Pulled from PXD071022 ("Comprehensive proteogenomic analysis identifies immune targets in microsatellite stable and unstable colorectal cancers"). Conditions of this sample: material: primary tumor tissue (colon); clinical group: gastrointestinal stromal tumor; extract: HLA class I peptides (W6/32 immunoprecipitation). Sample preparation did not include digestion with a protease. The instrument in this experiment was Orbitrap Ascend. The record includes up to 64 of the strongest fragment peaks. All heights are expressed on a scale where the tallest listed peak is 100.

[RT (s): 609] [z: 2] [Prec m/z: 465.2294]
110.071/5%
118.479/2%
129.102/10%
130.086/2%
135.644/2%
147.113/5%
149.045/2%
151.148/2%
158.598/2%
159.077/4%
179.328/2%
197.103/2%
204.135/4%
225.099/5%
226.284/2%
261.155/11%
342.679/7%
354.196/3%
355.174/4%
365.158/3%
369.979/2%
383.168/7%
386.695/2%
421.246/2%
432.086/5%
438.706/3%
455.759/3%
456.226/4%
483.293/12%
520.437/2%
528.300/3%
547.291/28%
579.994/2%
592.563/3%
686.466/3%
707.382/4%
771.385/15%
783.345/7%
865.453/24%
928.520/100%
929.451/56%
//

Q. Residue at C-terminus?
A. The residue is lysine (K).

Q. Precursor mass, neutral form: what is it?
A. 928.444 Da = 2 × (m/z − 1.00728).

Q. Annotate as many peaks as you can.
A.
y1 147.113
y2 204.135
y5 547.291
y6²⁺ 342.679
y7 771.385
b2 159.077
b4 383.168
b8 783.345
y1-H2O 129.102
y1-NH3 130.086
y5-CH4SO 483.293
y7-CH4SO 707.382
b4-H2O 365.158
a4 355.174
precursor-H2O²⁺ 456.226
precursor 929.451
H immonium 110.071

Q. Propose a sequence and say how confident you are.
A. SASHPM(+15.99)VGK (0.99)

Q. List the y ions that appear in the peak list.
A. y1, y2, y5, y6 and y7.